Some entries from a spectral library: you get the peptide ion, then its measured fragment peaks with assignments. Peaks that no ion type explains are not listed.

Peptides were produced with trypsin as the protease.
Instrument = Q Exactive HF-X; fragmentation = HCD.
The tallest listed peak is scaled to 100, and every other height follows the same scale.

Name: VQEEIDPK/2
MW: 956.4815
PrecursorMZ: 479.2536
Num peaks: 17
101.073 5 imm Q
102.057 7 imm E
129.104 38 y1-H2O
130.088 9 y1-NH3
147.115 20 y1
200.143 5 a2
211.110 13 b2-NH3
226.158 11 y2-H2O
228.138 20 b2
244.169 100 y2
357.183 5 b3
359.197 7 y3
469.200 4 b4-NH3
601.330 6 y5
730.371 27 y6
841.412 6 y7-NH3
858.425 4 y7
Reliability: 0.99

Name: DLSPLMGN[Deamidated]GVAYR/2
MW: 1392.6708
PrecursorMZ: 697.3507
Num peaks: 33
129.104 12 internal-GV-CO
136.078 8 imm Y
157.099 8 internal-GV
175.121 22 y1
183.152 63 internal-PL-CO
185.094 12 internal-SP
201.126 70 a2
211.147 56 internal-PL
228.137 11 internal-GVA
229.121 53 b2
280.169 9 internal-LSP-H2O
298.144 5 b3-H2O
298.182 19 internal-LSP
316.154 18 b3
338.184 6 y2
342.187 8 internal-PLM
395.197 5 b4-H2O
409.226 9 y3
413.206 6 b4
429.223 5 internal-SPLM
514.240 8 internal-PLMGN[Deamidated]
526.296 5 b5
539.779 64 y10(2+)
565.316 49 y5
574.289 5 y11-H2O(2+)
574.788 6 y11-H2O(2+) 13C
583.296 13 y11(2+)
680.347 21 y6
737.367 100 y7
868.409 84 y8
981.493 22 y9
1078.548 46 y10
1165.586 13 y11
Reliability: 0.99